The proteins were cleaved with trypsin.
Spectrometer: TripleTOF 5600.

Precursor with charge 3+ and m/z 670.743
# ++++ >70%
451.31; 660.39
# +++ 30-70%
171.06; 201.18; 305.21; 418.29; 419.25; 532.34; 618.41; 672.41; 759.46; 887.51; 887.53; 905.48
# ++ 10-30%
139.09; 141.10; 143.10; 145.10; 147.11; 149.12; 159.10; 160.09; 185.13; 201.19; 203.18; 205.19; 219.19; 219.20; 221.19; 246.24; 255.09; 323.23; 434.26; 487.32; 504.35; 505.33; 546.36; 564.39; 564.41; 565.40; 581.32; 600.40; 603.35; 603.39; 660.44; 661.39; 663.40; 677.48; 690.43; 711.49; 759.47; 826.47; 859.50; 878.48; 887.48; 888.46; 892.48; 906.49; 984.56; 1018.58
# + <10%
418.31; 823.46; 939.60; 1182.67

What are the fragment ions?
451.31 y1 +K[iTRAQ8plex], 564.41 y2 +L, 939.60 y5 +LDF, 418.29 b1 +[iTRAQ8plex]-L, 546.36 b2 +Q, 660.39 b3 +N, 759.47 b4 +V, 887.53 b5 +Q

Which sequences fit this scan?
[iTRAQ8plex]-LQNVQIALDFLK[iTRAQ8plex] (almost certain)

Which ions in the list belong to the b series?
b1, b2, b3, b4 and b5.

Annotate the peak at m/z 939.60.
m/z 939.60 is identified as y5, representing the last 5 residues (LDFLK), charge 1+.

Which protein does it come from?
Microtubule-actin cross-linking factor 1, isoforms 1/2/3/4 (Macf1, Q9QXZ0), residues 136 to 147.